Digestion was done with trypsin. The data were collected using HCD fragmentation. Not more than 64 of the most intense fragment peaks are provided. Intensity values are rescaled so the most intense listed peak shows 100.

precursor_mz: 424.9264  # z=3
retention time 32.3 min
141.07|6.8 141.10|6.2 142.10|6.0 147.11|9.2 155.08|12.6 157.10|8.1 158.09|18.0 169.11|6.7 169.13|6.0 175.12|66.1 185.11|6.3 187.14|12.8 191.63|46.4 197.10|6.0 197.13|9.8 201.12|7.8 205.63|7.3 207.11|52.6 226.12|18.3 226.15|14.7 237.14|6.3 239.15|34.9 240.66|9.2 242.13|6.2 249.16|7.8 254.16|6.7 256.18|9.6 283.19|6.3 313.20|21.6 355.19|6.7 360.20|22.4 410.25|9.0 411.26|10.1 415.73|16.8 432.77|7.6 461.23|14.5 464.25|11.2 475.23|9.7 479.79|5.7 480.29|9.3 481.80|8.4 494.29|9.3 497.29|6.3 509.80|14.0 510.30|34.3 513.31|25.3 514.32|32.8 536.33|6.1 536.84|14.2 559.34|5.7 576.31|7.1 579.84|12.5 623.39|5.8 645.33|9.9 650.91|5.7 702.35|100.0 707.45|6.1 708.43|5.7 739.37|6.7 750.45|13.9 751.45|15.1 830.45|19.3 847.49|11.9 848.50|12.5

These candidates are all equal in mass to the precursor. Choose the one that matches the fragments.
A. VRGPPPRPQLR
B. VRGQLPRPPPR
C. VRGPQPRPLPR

Option A. Matched ions (b and y): 7 for A, 3 for B and 5 for C.

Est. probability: 0.99
Peak identities: 158.09 y1-NH3+ | 175.12 y1+ | 205.63 b4++ | 239.15 b2-NH3+ | 254.16 b5++ | 256.18 b2+ | 313.20 b3+ | 410.25 b4+ | 513.31 y4+